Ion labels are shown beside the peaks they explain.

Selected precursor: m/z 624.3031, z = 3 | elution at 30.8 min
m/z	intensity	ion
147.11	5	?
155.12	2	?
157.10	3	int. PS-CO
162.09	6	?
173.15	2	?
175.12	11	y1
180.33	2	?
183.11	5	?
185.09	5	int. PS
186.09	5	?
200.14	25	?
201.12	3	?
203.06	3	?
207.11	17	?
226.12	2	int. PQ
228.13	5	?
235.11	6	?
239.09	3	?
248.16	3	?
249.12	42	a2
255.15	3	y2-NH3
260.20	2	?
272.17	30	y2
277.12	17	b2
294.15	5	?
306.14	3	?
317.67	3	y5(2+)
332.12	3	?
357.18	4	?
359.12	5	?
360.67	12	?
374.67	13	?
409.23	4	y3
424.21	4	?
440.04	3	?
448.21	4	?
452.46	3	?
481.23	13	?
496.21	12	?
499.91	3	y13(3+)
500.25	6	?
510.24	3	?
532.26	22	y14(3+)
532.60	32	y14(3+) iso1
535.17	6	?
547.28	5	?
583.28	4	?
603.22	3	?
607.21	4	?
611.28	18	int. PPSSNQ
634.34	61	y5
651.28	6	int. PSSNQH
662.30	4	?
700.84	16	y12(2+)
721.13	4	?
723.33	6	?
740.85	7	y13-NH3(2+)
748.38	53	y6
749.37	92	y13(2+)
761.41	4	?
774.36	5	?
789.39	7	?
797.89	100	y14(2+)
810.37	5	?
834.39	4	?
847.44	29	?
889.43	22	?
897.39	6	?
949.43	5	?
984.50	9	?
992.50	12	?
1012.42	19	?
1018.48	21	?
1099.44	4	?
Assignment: FEPPSSNQHVNPQHPR
How sure: 99%
PTMs: none; Formula: C81H119N27O25; Precursor error: +0.2 ppm; Matched intensity: 59%; Backbone bonds with an ion: 8 of 15; Measured neutral mass: 1869.887 Da
Likely interfering peptide: FSDSSVQSDM(+15.99)K/2 at m/z 623.77, with y1 at 147.11, b2 at 235.11, y2 at 294.15, y4 at 496.21, y6 at 723.33, y7 at 810.37, y9 at 1012.42

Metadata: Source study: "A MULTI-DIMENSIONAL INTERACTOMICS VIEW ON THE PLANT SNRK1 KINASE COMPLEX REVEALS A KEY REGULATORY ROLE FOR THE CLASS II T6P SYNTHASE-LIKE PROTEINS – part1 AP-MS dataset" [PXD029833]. Biological source: Arabidopsis thaliana. Digested with trypsin.